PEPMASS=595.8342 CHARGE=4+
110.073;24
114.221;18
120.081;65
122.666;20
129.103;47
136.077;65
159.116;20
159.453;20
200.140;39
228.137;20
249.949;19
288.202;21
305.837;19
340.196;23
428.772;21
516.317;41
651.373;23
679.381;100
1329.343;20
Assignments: 288.202 [y2 +LR], 516.317 [y4 +EV], 679.381 [y5 +Y], 340.196 [y5^2+], 200.140 [b2 +AK], 120.081 [immonium F], 136.077 [immonium Y]
Interpretation: AKVPLLDRGYLFGDGVYEVLR
Probability: 0.60
Measured neutral mass: 2379.308 Da

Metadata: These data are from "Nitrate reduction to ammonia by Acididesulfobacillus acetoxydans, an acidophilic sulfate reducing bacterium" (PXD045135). The sample derives from Acididesulfobacillus acetoxydans. Sample conditions: strain: DSM 29876; material: cells; medium: anoxic basal medium with glycerol and yeast extract; time: mid-exponential phase; treatment: nitrate as electron acceptor (20 mM nitrate). Protein digestion was performed with trypsin. How were the spectra acquired? On Orbitrap Exploris 480, using HCD.